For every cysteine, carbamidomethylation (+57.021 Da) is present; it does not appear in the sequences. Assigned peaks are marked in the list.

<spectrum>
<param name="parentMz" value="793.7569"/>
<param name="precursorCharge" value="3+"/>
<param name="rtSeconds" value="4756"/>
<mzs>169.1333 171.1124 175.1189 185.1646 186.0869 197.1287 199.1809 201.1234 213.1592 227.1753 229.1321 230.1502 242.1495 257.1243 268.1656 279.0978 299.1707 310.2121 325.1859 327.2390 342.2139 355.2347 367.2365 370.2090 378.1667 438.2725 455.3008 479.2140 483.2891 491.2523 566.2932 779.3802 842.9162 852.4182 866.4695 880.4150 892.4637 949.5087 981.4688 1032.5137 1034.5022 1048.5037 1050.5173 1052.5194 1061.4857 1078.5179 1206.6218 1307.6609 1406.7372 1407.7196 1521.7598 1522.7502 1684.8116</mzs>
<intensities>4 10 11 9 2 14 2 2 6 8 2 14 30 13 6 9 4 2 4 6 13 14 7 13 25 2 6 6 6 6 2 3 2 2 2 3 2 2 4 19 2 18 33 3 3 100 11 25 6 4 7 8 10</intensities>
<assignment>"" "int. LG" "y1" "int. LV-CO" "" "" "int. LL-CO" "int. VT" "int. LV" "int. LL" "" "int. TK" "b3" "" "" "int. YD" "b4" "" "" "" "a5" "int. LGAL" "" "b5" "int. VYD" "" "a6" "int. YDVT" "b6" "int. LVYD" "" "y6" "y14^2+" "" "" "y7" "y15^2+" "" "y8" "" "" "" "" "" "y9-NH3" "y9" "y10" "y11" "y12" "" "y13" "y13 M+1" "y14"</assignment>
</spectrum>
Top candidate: GALGALLVYDVTKPTTFENVS(+27.99)R - likely
Measured neutral mass: 2378.249 Da

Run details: The sample is from Arabidopsis thaliana. Recorded for this sample: strain: Col-0; material: roots; treatment: naphthyl acetic acid; dose: 5 µM; time: 3 days after treatment (17 days growth); medium: 0.3x Murashige and Skoog, 1% sucrose, liquid; extract: anti-GFP co-immunoprecipitation of crosslinked microsomes. Digest: trypsin. Data acquired on Q Exactive.